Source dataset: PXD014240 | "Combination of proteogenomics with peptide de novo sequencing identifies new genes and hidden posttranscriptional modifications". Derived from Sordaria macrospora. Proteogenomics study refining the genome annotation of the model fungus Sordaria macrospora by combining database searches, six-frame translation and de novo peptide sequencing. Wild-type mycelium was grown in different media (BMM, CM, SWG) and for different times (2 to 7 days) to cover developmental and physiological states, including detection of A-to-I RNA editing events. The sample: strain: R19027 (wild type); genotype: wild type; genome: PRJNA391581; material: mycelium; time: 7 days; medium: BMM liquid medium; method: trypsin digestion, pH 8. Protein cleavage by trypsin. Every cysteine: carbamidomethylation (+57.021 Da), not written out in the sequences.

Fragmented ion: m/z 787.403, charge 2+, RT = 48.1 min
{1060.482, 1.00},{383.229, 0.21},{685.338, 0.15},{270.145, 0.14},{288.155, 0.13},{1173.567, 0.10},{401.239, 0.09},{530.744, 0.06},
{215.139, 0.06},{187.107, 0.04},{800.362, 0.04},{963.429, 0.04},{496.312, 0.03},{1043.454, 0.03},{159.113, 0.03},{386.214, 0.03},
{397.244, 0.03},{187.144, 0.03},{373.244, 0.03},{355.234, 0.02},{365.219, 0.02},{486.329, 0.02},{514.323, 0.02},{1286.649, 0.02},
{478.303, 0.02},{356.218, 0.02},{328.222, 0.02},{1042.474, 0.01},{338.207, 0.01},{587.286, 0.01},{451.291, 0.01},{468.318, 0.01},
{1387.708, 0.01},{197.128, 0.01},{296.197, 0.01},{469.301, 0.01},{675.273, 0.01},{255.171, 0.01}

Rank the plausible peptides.
SVTLLPYDGQNPNR
Conf.: 99%

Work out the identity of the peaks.
386.21 (y3), 685.34 (y6), 800.36 (y7), 963.43 (y8), 1060.48 (y9), 530.74 (y9++), 1173.57 (y10), 587.29 (y10++), 1286.65 (y11), 1387.71 (y12), 187.11 (b2), 288.16 (b3), 401.24 (b4), 514.32 (b5), 1042.47 (y9-H2O), 1043.45 (y9-NH3), 270.15 (b3-H2O), 383.23 (b4-H2O), 496.31 (b5-H2O), 159.11 (a2), 373.24 (a4), 486.33 (a5), 187.14 (int. TL-CO), 197.13 (int. TL-H2O), 215.14 (int. TL), 328.22 (int. TLL), 675.27 (int. PYDGQN)

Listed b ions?
b2, b3, b4 and b5.

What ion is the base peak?
The ion y9 accounts for m/z 1060.482: the last 9 residues (PYDGQNPNR), charge 1+.